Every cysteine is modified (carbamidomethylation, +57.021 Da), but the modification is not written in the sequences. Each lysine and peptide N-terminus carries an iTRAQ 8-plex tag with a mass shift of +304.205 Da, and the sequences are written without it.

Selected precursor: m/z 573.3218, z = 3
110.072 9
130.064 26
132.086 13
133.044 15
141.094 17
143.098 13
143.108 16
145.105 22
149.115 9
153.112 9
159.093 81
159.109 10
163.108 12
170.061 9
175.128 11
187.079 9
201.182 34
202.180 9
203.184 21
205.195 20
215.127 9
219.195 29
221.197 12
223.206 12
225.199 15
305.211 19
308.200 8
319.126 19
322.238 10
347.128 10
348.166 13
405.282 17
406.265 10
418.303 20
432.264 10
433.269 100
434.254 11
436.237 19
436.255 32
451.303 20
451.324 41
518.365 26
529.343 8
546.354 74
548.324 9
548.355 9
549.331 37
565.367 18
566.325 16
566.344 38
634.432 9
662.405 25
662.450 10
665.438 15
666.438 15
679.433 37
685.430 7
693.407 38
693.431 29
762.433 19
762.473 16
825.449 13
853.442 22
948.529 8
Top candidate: QLFCWIDK, probability 0.50 / QLFCWLDK, probability 0.50
Peak annotations (first sequence): 133.044 Imm-C(cam), 159.093 Imm-W, 305.211 intact tag, 405.282 a1+, 433.269 b1+, 451.324 y1+, 518.365 a2+, 546.354 b2+, 548.324 y2-H2O+, 566.344 y2+, 662.405 y3-NH3+, 665.438 a3+, 679.433 y3+, 693.431 b3+, 853.442 b4+

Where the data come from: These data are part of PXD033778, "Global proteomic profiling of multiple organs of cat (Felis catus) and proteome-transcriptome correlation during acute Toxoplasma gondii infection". The sample under study is from Felis catus. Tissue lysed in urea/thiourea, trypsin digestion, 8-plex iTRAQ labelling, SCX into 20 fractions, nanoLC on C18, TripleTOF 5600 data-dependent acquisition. The sample: time: 7 days post-infection. The digestion used trypsin. Spectra were acquired on TripleTOF 5600.